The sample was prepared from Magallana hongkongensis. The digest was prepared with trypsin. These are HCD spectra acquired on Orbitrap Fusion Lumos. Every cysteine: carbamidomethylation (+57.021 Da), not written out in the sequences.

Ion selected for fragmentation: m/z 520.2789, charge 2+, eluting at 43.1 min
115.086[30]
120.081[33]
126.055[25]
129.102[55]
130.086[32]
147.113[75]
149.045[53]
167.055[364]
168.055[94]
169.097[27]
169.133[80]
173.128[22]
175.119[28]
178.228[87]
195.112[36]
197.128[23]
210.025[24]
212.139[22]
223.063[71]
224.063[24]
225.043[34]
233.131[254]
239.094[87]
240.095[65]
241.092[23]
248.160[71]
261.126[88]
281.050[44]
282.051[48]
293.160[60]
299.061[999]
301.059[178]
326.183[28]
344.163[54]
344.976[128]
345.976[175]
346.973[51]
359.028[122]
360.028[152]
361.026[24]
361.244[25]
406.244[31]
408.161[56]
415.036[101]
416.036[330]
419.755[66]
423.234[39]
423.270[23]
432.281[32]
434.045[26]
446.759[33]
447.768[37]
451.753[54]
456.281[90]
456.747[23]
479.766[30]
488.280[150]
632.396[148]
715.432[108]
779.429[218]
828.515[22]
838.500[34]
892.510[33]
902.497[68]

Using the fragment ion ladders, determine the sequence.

The precursor's neutral mass is 1038.543 Da, given m/z 520.2789 and charge 2+.

In the y series, reading runs from the C-terminus and begins at water plus a proton (19.018):
y1 147.113: +128.095 = K
y2 248.160: +101.047 = T
y3 361.244: +113.084 = L/I
y4 432.281: +71.037 = A
y6 632.396: +200.115 = a gap that may be L/I + S, or T + V (this step gives no order)
y7 779.429: +147.033 = M(+15.99)
y8 892.510: +113.081 = L/I
Interval from the last y ion to the full peptide (MH+): 147.04 = M(+15.99)

b ladder as read from the N-terminus, with a proton (1.007) as the base:
b2 261.126: +260.119 = a gap that may be L/I + M(+15.99), or P + Y (this step gives no order)
b3 408.161: +147.035 = M(+15.99)

What the steps support is M(ox)LM(ox)<200.115>ALTK; they leave the rest open. Read L as L or I.

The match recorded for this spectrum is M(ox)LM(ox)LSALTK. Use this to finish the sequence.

- LS: calculated 200.116, observed 200.115
Calculated mass 1038.545 Da; observed 1038.543 Da.

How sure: confident, 99%
What each peak is: 147.113 is y1; 248.160 is y2; 361.244 is y3; 432.281 is y4; 632.396 is y6; 779.429 is y7; 892.510 is y8; 446.759 is y8(2+); 261.126 is b2; 408.161 is b3; 129.102 is y1-H2O; 130.086 is y1-NH3; 715.432 is y7-CH4SO; 828.515 is y8-CH4SO; 197.128 is b2-CH4SO; 344.163 is b3-CH4SO; 233.131 is a2; 488.280 is p-CH4SO(2+)